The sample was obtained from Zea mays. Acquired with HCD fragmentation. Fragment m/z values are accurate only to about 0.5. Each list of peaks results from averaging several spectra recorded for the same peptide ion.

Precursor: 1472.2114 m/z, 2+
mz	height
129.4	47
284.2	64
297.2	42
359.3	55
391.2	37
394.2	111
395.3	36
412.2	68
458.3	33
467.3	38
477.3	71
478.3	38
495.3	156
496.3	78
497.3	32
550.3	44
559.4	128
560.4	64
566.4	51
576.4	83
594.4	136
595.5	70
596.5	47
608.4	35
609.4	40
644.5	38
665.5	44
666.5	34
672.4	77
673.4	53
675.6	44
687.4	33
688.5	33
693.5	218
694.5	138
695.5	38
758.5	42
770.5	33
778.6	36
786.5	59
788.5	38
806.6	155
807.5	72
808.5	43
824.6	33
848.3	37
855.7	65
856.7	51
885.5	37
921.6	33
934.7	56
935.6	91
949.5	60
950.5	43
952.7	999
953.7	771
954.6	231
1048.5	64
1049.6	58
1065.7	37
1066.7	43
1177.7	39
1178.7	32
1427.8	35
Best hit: PADGAM(ox)IN(deam)YVEGDM(ox)FSFIPPAQTVVLK
Conf.: 50%
Competing matches: PADGAM(ox)INYVEGDM(ox)FSFIPPAQ(deam)TVVLK, 45%
Too few site-determining ions to place the modification firmly.
Fragment assignments (top candidate): y9 (952.7), y9 iso1 (953.7), b6 or y5 (559.4), b5-H2O (394.2), y9-NH3 (935.6), b7 (672.4), b5 (412.2), y8 (855.7), b3 (284.2), y9-H2O (934.7), y3 (359.3), b9 (950.5), y7 (758.5), a7 (644.5), y10 (1065.7), b8-NH3 (770.5), y4 (458.3), y6 (687.4)